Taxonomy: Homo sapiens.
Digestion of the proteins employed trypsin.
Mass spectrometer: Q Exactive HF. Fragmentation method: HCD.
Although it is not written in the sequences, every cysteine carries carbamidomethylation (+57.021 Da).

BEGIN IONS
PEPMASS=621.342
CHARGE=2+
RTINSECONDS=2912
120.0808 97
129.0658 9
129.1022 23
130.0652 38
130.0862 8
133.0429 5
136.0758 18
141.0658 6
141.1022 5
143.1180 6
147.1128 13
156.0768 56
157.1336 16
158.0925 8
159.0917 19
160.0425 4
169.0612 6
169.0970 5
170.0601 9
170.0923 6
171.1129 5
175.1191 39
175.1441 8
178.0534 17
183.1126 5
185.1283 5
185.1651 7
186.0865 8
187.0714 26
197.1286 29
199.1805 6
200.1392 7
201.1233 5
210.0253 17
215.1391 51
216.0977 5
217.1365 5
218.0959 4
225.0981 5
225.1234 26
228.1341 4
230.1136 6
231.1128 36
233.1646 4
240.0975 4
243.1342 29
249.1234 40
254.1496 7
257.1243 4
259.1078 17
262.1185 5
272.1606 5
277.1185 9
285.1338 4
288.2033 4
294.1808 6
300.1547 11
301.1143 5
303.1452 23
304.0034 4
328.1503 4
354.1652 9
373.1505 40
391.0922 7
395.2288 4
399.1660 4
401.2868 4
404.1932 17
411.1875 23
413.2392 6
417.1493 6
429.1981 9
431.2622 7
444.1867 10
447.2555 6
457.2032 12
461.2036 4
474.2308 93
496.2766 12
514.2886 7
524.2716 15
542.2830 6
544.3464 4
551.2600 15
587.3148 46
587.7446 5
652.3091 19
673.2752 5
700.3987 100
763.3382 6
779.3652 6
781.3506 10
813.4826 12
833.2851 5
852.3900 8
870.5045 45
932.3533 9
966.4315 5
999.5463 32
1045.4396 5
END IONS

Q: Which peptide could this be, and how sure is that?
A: ELEGILLPSDR (prob. 0.99)

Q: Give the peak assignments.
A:
y6 700.3987
y4 474.2308
a2 215.1391
y5 587.3148
y8 870.5045
y1 175.1191
y9 999.5463
b2 243.1342
b2-H2O 225.1234
b4-H2O 411.1875
b5-H2O 524.2716
y7 813.4826
y4-NH3 457.2032
internal-LEG 300.1547
b4 429.1981
b3-H2O 354.1652
y1-NH3 158.0925
a5 514.2886
b5 542.2830
internal-LEGI 413.2392

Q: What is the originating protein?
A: Protein OS-9 (OS9, Q13438), residues 439 to 449.

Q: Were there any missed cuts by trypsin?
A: None present.